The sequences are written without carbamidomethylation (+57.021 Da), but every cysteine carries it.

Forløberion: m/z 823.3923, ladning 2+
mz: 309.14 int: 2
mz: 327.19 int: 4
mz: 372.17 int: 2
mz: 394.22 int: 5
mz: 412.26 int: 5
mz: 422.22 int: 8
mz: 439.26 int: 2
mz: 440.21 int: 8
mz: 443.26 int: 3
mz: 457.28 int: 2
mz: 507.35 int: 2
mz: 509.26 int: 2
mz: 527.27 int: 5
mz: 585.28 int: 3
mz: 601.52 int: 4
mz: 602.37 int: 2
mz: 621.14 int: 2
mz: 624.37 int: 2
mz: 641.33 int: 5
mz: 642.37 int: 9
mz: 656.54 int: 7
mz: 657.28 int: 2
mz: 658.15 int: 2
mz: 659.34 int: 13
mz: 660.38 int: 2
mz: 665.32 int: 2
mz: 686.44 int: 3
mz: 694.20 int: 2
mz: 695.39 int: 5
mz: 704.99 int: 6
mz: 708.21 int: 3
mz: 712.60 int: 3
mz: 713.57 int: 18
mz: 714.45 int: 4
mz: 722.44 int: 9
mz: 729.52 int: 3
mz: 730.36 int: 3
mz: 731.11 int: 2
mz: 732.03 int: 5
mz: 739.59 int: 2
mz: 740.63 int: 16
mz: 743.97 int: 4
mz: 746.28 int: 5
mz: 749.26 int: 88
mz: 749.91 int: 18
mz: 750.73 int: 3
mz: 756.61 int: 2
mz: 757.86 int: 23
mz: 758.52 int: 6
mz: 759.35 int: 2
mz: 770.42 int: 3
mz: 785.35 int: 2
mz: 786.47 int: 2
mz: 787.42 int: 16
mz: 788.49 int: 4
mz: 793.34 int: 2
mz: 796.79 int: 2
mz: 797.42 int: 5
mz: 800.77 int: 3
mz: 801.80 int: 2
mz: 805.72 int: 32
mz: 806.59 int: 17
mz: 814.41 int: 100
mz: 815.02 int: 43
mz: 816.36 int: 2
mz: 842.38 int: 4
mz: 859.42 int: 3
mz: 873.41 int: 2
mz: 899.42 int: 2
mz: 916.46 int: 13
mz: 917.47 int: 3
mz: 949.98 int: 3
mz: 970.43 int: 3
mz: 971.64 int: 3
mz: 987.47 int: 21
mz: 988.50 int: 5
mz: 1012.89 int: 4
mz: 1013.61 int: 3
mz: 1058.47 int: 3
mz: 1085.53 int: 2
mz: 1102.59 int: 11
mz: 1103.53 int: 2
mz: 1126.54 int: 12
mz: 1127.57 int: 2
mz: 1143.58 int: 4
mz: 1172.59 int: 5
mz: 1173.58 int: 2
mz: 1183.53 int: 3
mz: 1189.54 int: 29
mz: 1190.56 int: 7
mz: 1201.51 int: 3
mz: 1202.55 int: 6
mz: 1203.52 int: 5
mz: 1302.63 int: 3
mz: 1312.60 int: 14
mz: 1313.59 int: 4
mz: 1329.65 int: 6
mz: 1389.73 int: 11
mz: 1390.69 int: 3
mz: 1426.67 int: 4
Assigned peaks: y7 = 787.42, y8 +E = 916.46, y10 +DA = 1102.59, y11 +S = 1189.54, y12 +I = 1302.63, y13 +S = 1389.73, b4 = 457.28, b7 +SDA = 730.36, b8 +E = 859.42, b10 +QR = 1143.58, b12 +GE = 1329.65, b13^2+ +N = 722.44, b14^2+ +A = 757.86, y7-NH3 = 770.42, y8-NH3 = 899.42, y10-NH3 = 1085.53, b3-NH3 = 327.19, b4-H2O = 439.26, b4-NH3 = 440.21, b5-NH3 = 527.27, b8-NH3 = 842.38, b10-NH3 = 1126.54, b11-NH3 = 1183.53, b12-NH3 = 1312.60, b13-NH3 = 1426.67, y6-NH3 or b6-NH3 = 642.37, b6 or y6 = 659.34, y9 or b9 = 987.47, precursor-H2O^2+ = 814.41, y7 isotope = 788.49, y8 isotope = 917.47, y10 isotope = 1103.53, b10-NH3 isotope = 1127.57, y11 isotope = 1190.56, b12-NH3 isotope = 1313.59, y13 isotope = 1390.69
Best candidate: QQSISDAEQRGENAL, probability 0.99
Modified residues: none; Theoretical neutral mass: 1644.7703 Da; Precursor mass error: -0.2 ppm; Share of listed intensity explained: 46%; Backbone bonds with an ion: 10 of 14; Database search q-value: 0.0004; From protein: Keratin, type II cytoskeletal 1 (KRT1, P04264); Protein positions: 423-437; Taxon: Homo sapiens; Order not shown by the fragments: D6-A7, Q9-R10, G11-E12

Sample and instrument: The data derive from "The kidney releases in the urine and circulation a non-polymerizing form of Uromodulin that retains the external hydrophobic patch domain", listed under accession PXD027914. Origin (species): Homo sapiens. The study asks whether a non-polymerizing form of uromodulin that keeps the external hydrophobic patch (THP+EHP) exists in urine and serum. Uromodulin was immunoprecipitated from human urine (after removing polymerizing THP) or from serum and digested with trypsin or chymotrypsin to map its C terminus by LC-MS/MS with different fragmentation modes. Sample conditions: method: Orbitrap Fusion Lumos, chymotrypsin digest, CID. Protease used: chymotrypsin. The experiment used CID for fragmentation. Low-resolution MS/MS; allow 0.5 m/z on fragment masses.